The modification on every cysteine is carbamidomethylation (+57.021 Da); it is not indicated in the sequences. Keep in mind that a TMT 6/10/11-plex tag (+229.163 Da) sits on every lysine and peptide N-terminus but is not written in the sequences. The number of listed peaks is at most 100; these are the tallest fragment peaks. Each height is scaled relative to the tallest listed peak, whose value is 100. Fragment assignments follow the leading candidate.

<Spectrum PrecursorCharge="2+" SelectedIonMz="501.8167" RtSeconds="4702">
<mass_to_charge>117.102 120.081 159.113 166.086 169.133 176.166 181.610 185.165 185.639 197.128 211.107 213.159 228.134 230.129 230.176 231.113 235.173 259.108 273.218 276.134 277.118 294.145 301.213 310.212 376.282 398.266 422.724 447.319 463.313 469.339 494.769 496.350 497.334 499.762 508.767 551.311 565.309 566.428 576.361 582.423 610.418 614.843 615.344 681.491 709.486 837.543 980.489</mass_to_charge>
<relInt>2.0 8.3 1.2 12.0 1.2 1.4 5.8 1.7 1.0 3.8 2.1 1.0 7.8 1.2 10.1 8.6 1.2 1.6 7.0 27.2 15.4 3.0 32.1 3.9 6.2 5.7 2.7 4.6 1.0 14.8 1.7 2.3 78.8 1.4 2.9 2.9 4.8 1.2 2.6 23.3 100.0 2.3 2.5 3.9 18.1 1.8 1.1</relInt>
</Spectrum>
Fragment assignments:
m/z 166.086: y1
m/z 294.145: y2
m/z 301.213: b1
m/z 398.266: b2
m/z 497.334: b3
m/z 610.418: b4
m/z 709.486: b5
m/z 837.543: b6
m/z 276.134: y2-H2O
m/z 277.118: y2-NH3
m/z 273.218: a1
m/z 469.339: a3
m/z 582.423: a4
m/z 681.491: a5
m/z 169.133: internal PV-CO
m/z 185.165: internal VI-CO
m/z 197.128: internal PV
m/z 213.159: internal VI
m/z 228.134: internal VQ
m/z 310.212: internal PVI
m/z 120.081: imm(F)
Peptide call: APVIVQF (very high)
PTMs: only the fixed ones | Molecular formula: C46[13C]4H80N9[15N]O11 | Bond coverage: 6 of 6 | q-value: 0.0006 | Protein: Fructose-bisphosphate aldolase class 2 (fbaA, P0AB72) | Order not fixed by the main ion series: none

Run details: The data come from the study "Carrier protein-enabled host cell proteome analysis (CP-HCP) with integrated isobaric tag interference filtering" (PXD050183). Organism(s): Escherichia coli. Experimental condition: strain: DH5-alpha; material: cell lysate digest; medium: LB broth. Protein digestion was performed with trypsin. The mass spectrometer used was Orbitrap Fusion, with HCD as the fragmentation method.